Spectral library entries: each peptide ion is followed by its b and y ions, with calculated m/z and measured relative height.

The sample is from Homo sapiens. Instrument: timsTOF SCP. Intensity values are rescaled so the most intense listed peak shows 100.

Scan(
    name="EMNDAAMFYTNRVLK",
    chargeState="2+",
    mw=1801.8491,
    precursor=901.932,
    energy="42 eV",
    mzs=[490.160, 561.197, 629.409, 632.234, 730.457, 763.275, 893.520, 1040.589, 1073.407, 1428.730],
    intensities=[71, 71, 46, 92, 100, 100, 24, 33, 45, 71],
    assignment=["b4", "b5", "y5", "b6", "y6", "b7", "y7", "y8", "b9", "y12"]
)

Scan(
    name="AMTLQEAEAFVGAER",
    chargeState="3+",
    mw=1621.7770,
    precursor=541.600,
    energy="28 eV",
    mzs=[432.220, 531.289, 545.275, 678.357, 745.355, 874.398, 1078.516],
    intensities=[86, 100, 50, 42, 57, 67, 10],
    assignment=["y4", "y5", "b5", "y6", "b7", "b8", "y10"]
)

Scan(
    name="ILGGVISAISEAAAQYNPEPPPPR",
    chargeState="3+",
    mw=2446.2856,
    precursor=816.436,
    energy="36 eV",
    mzs=[341.218, 369.224, 395.216, 440.287, 466.277, 563.330, 692.373, 711.440, 789.425, 812.392, 903.468, 904.452, 911.556, 1004.510, 1066.532, 1182.673, 1194.590, 1265.627],
    intensities=[61, 45, 78, 100, 42, 80, 25, 32, 35, 82, 41, 52, 11, 68, 63, 27, 41, 30],
    assignment=["b4", "y3", "y7^2", "b5", "y4", "y5", "y6", "b8", "y7", "y15^2", "y8", "y17^2", "b10", "y19^2", "y9", "b13", "y10", "y11"]
)

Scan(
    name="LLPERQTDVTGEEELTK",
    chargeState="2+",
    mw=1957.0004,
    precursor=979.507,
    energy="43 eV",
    mzs=[248.160, 361.245, 490.287, 906.441, 953.505, 1153.621],
    intensities=[97, 100, 58, 83, 33, 11],
    assignment=["y2", "y3", "y4", "y8", "b8", "b10"]
)

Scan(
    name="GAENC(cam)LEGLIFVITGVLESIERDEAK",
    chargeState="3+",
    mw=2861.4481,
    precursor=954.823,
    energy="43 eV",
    mzs=[372.151, 532.182, 774.309, 831.330, 903.486, 944.414, 960.028, 1076.522],
    intensities=[100, 77, 92, 60, 71, 55, 82, 60],
    assignment=["b4", "b5", "b7", "b8", "y16^2", "b9", "y17^2", "y9"]
)

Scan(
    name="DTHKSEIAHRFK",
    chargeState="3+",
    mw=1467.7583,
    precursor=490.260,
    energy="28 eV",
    mzs=[217.082, 285.138, 294.174, 294.181, 329.693, 349.659, 354.141, 386.235, 406.201, 441.719, 450.282, 450.756, 482.236, 494.272, 510.249, 558.320, 569.268, 587.341, 588.299, 626.849, 658.378, 661.834, 677.373, 698.310, 771.462, 811.394, 882.432, 900.505, 987.537, 1019.490, 1115.632],
    intensities=[15, 10, 13, 10, 25, 16, 20, 20, 27, 9, 40, 12, 27, 42, 11, 55, 16, 100, 6, 32, 79, 7, 6, 33, 23, 8, 7, 16, 11, 5, 5],
    assignment=["b2", "b5^2", "y4^2", "y2", "y5^2", "b6^2", "b3", "y6^2", "b7^2", "b8^2", "y3", "y7^2", "b4", "y8^2", "b9^2", "y9^2", "b5", "y4", "b10^2", "y10^2", "y5", "b11^2", "y11^2", "b6", "y6", "b7", "b8", "y7", "y8", "b9", "y9"]
)

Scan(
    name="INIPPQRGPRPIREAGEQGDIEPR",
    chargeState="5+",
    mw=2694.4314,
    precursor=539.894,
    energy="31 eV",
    mzs=[272.172, 401.214, 407.706, 514.298, 629.325, 686.347, 783.897],
    intensities=[37, 56, 47, 100, 46, 34, 40],
    assignment=["y2", "y3", "y7^2", "y4", "y5", "y6", "y14^2"]
)

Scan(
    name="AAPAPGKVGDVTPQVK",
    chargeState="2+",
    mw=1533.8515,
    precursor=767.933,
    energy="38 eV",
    mzs=[240.134, 311.171, 471.293, 572.340, 593.341, 671.409, 786.436, 843.457, 864.457, 942.525, 1064.573, 1224.695],
    intensities=[100, 59, 47, 54, 46, 57, 77, 60, 56, 73, 54, 31],
    assignment=["b3", "b4", "y4", "y5", "b7", "y6", "y7", "y8", "b10", "y9", "b12", "y12"]
)

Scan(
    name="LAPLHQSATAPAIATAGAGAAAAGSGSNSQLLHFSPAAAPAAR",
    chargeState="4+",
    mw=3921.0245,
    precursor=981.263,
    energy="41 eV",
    mzs=[495.772, 579.817, 636.359, 724.410, 757.920, 818.452, 821.949, 885.979, 957.016, 958.510, 969.993, 990.537, 1041.030, 1076.548],
    intensities=[99, 96, 67, 30, 60, 43, 100, 86, 53, 40, 52, 15, 53, 50],
    assignment=["b10^2", "b12^2", "b13^2", "y8", "b16^2", "b8", "b18^2", "b20^2", "b22^2", "y10", "y20^2", "b10", "y22^2", "y23^2"]
)

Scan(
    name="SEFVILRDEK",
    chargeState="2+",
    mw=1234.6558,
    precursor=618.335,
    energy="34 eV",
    mzs=[217.082, 276.155, 364.150, 391.182, 463.219, 547.283, 576.303, 660.367, 773.452, 845.488, 872.520, 960.515, 1019.588, 1089.557],
    intensities=[10, 21, 85, 19, 36, 15, 16, 53, 100, 10, 35, 24, 15, 5],
    assignment=["b2", "y2", "b3", "y3", "b4", "y4", "b5", "y5", "y6", "b7", "y7", "b8", "y8", "b9"]
)

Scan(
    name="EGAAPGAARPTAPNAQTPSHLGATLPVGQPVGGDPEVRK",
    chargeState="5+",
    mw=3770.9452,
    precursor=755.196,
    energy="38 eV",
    mzs=[258.108, 314.692, 329.146, 402.282, 426.198, 429.227, 527.288, 531.325, 619.828, 628.378, 717.889, 743.405, 774.431, 781.390, 800.426, 857.448, 878.448, 956.516, 998.503, 1014.055, 1053.569, 1113.057],
    intensities=[57, 52, 26, 36, 21, 74, 52, 49, 44, 28, 44, 25, 55, 41, 38, 100, 30, 29, 41, 41, 26, 19],
    assignment=["b3", "y5^2", "b4", "y3", "b5", "y8^2", "y10^2", "y4", "y12^2", "y5", "y14^2", "y6", "y15^2", "b17^2", "y7", "y8", "b10", "y9", "b21^2", "y20^2", "y10", "b24^2"]
)

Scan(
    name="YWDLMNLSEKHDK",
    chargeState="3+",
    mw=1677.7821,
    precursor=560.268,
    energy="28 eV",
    mzs=[262.140, 399.199, 485.751, 665.327, 709.332, 743.368, 758.367, 856.452, 970.495],
    intensities=[57, 70, 89, 100, 57, 23, 75, 36, 15],
    assignment=["y2", "y3", "y8^2", "y11^2", "b11^2", "y6", "y12^2", "y7", "y8"]
)

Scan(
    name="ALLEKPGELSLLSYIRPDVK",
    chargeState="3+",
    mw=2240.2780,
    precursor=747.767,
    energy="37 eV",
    mzs=[246.181, 298.213, 427.255, 458.261, 489.274, 545.816, 555.350, 614.362, 632.879, 727.446, 838.467, 843.975, 890.509, 908.022, 951.551, 972.544, 977.541, 998.559, 1029.086, 1038.583, 1090.625, 1203.710],
    intensities=[70, 36, 92, 64, 77, 76, 39, 75, 73, 34, 53, 100, 49, 51, 15, 46, 43, 92, 66, 24, 41, 22],
    assignment=["y2", "b3", "b4", "y4", "y8^2", "y9^2", "b5", "y5", "b12^2", "y6", "b8", "y15^2", "y7", "y16^2", "b9", "y17^2", "y8", "b18^2", "y18^2", "b10", "y9", "y10"]
)

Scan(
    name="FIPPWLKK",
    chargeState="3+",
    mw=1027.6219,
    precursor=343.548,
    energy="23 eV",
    mzs=[261.160, 336.216, 384.742, 388.292, 574.371, 671.424],
    intensities=[72, 94, 87, 100, 87, 66],
    assignment=["b2", "y5^2", "y6^2", "y3", "y4", "y5"]
)